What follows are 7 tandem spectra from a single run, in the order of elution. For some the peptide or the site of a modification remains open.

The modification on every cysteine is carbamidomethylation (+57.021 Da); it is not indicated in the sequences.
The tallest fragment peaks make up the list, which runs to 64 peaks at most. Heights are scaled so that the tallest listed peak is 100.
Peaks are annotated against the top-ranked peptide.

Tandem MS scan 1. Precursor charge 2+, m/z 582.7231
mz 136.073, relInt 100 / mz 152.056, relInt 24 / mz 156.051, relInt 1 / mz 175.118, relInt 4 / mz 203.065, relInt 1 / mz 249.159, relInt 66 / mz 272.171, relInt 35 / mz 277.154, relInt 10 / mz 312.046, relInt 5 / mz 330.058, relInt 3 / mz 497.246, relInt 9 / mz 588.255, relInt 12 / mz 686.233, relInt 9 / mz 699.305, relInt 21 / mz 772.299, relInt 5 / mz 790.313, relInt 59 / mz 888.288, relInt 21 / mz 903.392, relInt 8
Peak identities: 136.073 (Imm-Y) | 175.118 (y1) | 203.065 (internal SD) | 249.159 (a2) | 272.171 (y2) | 277.154 (b2) | 588.255 (y5-98) | 686.233 (y5) | 790.313 (y7-98) | 888.288 (y7) | 903.392 (y8-98)
Top hit: YLSDSCS[Phospho]PR 85%; alternatively YLSDS[Phospho]CSPR 10%
The doubt is over which residue is modified.
PTMs: phosphorylation on S7

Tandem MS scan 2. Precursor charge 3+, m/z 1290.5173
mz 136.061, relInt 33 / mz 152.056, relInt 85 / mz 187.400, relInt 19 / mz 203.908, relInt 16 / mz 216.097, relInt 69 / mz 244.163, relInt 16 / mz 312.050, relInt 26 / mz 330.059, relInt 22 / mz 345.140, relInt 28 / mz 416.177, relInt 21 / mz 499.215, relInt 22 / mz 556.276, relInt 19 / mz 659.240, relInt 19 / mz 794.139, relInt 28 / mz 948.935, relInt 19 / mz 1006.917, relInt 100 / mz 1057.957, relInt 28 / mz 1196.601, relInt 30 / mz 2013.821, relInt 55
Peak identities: 216.097 (b2) | 244.163 (y2) | 345.140 (b3) | 416.177 (b4) | 499.215 (b5-18) | 659.240 (b6-18) | 1057.957 (y18^2+) | 1196.601 (y10) | 2013.821 (y17)
Top hit: SQEATCPS[Phospho]PASSGASQETPNECSDDFGEFQSEKPK 25%; alternatively SQEATCPSPASSGAS[Phospho]QETPNECSDDFGEFQSEKPK 10%; alternatively SQEATCPSPAS[Phospho]SGASQETPNECSDDFGEFQSEKPK 10%; alternatively SQEATCPSPASS[Phospho]GASQETPNECSDDFGEFQSEKPK 10%
The doubt is over which residue is modified.

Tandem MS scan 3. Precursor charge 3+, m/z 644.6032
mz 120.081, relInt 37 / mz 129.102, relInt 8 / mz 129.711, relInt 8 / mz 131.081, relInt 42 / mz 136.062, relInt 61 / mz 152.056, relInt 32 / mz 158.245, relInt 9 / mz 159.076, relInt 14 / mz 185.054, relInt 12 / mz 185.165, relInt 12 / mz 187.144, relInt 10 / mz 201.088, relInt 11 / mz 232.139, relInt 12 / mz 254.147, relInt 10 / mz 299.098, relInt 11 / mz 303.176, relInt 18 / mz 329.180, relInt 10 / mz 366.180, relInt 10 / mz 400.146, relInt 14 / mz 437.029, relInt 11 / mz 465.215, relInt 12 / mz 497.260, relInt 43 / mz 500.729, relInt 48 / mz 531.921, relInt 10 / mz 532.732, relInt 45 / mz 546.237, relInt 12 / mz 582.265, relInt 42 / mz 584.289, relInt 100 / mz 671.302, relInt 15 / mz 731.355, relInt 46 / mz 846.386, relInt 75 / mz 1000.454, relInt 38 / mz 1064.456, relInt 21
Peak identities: 120.081 (Imm-F) | 131.081 (a2) | 159.076 (b2) | 232.139 (y2) | 303.176 (y3) | 329.180 (internal NTL) | 366.180 (y7^2+) | 497.260 (y5) | 500.729 (y10-64^2+) | 532.732 (y10^2+) | 582.265 (y11^2+) | 584.289 (y6) | 671.302 (b7-98) | 731.355 (y7) | 846.386 (y8) | 1000.454 (y10-64) | 1064.456 (y10)
Top hit: SAS[Phospho]DNTLVAM[Oxidation]DFSGHAGR 60%; alternatively SASDNT[Phospho]LVAM[Oxidation]DFSGHAGR 30%
The doubt is over which residue is modified.

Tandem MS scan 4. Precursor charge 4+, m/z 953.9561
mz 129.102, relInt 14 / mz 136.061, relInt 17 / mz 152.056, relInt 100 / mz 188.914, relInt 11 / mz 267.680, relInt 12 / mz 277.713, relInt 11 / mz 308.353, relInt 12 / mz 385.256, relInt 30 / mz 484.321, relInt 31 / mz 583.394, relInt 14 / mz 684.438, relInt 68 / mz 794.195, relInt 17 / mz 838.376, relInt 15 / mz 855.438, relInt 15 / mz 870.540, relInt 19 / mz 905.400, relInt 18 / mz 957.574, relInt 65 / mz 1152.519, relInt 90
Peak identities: 385.256 (y3) | 484.321 (y4) | 583.394 (y5) | 684.438 (y6) | 870.540 (y8) | 905.400 (b9-18) | 957.574 (y9)
Top hit: NTAAEEHVAQGDATLEHSTNLDSS[Phospho]PSLSSVTVVPLR 25%; alternatively NT[Phospho]AAEEHVAQGDATLEHSTNLDSSPSLSSVTVVPLR 10%; alternatively NTAAEEHVAQGDATLEHSTNLDS[Phospho]SPSLSSVTVVPLR 5%
The doubt is over which residue is modified.

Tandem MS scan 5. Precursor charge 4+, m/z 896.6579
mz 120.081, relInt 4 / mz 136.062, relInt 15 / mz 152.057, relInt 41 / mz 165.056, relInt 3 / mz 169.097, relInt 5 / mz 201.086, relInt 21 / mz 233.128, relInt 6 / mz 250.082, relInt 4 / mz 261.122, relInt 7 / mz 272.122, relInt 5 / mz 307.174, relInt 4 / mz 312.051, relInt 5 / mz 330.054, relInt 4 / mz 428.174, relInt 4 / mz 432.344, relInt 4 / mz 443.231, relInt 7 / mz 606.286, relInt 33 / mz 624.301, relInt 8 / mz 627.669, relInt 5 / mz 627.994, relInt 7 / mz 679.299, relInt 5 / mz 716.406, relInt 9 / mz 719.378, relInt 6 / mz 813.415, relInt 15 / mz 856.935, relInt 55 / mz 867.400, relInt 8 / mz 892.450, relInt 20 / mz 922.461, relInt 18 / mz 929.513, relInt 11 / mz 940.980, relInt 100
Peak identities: 169.097 (internal PA) | 201.086 (b2) | 233.128 (internal PY-28) | 261.122 (internal PY) | 272.122 (b3) | 428.174 (b5-98) | 624.301 (b7-98) | 716.406 (y6) | 719.378 (y13^2+) | 813.415 (y15^2+) | 856.935 (y16^2+) | 892.450 (y17^2+) | 929.513 (y8) | 940.980 (y18^2+)
Top hit: AEASS[Phospho]PVPYLS[Phospho]PETNPASSTSAVNHNVNLTNVR 55%; alternatively AEAS[Phospho]SPVPYLS[Phospho]PETNPASSTSAVNHNVNLTNVR 10%; alternatively AEASS[Phospho]PVPY[Phospho]LSPETNPASSTSAVNHNVNLTNVR 10%
The doubt is over which residue is modified.

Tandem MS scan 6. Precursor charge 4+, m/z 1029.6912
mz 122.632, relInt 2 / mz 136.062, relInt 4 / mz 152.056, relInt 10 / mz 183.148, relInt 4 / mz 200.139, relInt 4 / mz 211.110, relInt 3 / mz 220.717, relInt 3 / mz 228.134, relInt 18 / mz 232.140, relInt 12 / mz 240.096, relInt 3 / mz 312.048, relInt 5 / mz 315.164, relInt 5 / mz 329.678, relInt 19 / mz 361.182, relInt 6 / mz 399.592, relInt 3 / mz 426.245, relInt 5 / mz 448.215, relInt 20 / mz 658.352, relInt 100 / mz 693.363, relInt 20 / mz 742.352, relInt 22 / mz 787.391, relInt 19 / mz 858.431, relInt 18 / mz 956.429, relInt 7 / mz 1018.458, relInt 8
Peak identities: 200.139 (a2) | 211.110 (b2-17) | 228.134 (b2) | 232.140 (y2) | 315.164 (b3) | 329.678 (y6^2+) | 361.182 (y3) | 448.215 (y4) | 658.352 (y6) | 787.391 (y7) | 858.431 (y8) | 956.429 (b9) | 1018.458 (y9)
Top hit: NLSPSQEEAGLEDGVS[Phospho]GEISDTELEQTDSCAEPLSEGR 20%; alternatively NLSPSQEEAGLEDGVSGEIS[Phospho]DTELEQTDSCAEPLSEGR 20%; alternatively NLSPSQEEAGLEDGVSGEISDTELEQTDS[Phospho]CAEPLSEGR 15%; alternatively NLSPSQEEAGLEDGVSGEISDTELEQT[Phospho]DSCAEPLSEGR 15%
The doubt is over which residue is modified.

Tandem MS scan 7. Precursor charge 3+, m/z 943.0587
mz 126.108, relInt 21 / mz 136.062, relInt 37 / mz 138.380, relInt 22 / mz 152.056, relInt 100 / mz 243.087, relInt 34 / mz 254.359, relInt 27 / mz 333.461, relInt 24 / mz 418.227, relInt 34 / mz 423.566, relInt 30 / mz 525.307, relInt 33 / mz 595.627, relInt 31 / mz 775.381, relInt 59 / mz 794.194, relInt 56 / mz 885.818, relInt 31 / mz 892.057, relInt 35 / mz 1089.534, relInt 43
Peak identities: 418.227 (y4) | 775.381 (y7) | 1089.534 (y10)
Top hit: MTNNEDSLS[Phospho]PTSS[Phospho]TLSNLELDAAEK 10%; alternatively MTNNEDS[Phospho]LS[Phospho]PTSSTLSNLELDAAEK 10%; alternatively MTNNEDSLS[Phospho]PTS[Phospho]STLSNLELDAAEK 10%
The doubt is over which residue is modified.

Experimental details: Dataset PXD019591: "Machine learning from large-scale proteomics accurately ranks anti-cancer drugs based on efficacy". Sample: Homo sapiens. Sample conditions: material: cancer cell line. Enzyme used for proteolysis: trypsin. Tandem mass spectra were obtained on Q Exactive Plus.